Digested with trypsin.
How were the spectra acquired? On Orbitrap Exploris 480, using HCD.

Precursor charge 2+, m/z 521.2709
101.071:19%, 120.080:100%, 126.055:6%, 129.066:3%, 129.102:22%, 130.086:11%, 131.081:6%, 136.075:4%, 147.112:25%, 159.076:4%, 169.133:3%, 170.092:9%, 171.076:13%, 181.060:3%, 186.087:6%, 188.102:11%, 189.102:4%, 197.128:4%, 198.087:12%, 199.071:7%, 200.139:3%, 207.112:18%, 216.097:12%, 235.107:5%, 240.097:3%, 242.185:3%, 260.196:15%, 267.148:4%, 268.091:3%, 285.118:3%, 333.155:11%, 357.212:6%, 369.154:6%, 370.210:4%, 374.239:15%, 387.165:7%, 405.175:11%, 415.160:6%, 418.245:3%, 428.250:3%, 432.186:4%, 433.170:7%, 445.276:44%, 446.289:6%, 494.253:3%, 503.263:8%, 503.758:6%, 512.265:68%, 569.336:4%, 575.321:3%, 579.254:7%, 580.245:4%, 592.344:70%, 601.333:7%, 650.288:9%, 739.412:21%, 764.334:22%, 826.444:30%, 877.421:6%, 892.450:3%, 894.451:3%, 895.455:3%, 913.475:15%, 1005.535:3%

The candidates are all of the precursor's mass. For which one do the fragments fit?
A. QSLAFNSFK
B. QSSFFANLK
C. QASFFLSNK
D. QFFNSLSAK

QSSFFANLK, labeled B. Per candidate, the matched b and y ions number 4 for A, 10 for B, 2 for C and 2 for D.

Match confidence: 99%
Fragment assignments: 147.112 = y1, 260.196 = y2, 374.239 = y3, 445.276 = y4, 592.344 = y5, 739.412 = y6, 370.210 = y6++, 826.444 = y7, 913.475 = y8, 216.097 = b2, 129.102 = y1-H2O, 130.086 = y1-NH3, 242.185 = y2-H2O, 357.212 = y3-NH3, 428.250 = y4-NH3, 575.321 = y5-NH3, 198.087 = b2-H2O, 199.071 = b2-NH3, 285.118 = b3-H2O, 432.186 = b4-H2O, 433.170 = b4-NH3, 579.254 = b5-H2O, 650.288 = b6-H2O, 764.334 = b7-H2O, 877.421 = b8-H2O, 101.071 = a1, 188.102 = a2, 512.265 = p-H2O++, 186.087 = int(AN), 207.112 = int(SF-CO), 235.107 = int(SF), 333.155 = int(FAN), 120.080 = F immonium